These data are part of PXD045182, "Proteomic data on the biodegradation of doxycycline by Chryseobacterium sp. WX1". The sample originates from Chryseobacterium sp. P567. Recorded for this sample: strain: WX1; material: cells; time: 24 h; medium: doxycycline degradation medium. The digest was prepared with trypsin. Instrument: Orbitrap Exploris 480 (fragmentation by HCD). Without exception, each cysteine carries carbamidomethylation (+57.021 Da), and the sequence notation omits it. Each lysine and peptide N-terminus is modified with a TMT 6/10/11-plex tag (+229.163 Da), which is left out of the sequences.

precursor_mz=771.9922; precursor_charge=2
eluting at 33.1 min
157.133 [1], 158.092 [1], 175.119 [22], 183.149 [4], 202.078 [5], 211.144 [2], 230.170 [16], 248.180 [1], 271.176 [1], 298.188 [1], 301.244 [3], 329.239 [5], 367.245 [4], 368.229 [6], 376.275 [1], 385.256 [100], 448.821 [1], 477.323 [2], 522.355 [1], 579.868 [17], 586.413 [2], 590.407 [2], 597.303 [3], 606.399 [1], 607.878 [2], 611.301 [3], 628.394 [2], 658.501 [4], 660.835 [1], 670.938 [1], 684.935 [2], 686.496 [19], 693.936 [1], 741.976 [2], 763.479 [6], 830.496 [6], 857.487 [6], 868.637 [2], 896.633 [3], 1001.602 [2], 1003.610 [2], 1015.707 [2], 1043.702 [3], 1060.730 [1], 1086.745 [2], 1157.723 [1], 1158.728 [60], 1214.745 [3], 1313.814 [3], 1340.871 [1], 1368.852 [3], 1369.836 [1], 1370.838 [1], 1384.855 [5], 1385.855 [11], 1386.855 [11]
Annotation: 175.12 is y1; 385.26 is y3; 857.49 is y7; 1214.75 is y8; 607.88 is y8^2+; 329.24 is b1; 686.50 is b2; 896.63 is b4; 448.82 is b4^2+; 1043.70 is b5; 522.36 is b5^2+; 1158.73 is b6; 579.87 is b6^2+; 628.39 is b7^2+; 684.94 is b8^2+; 158.09 is y1-NH3; 271.18 is y2-NH3; 367.25 is y3-H2O; 368.23 is y3-NH3; 301.24 is a1; 658.50 is a2; 868.64 is a4; 1015.71 is a5; 763.48 is parent-NH3^2+; 183.15 is int PL-CO; 211.14 is int PL; 230.17 is cleaved tag
Proposed sequence: VKPLFDPIR
Reliability: 0.99
Also possible: n/a
PTMs: only the fixed ones | Formula: C68[13C]8H125N15[15N]2O16 | Calculated monoisotopic mass: 1541.9699 Da | Bonds covered: 7 of 8 | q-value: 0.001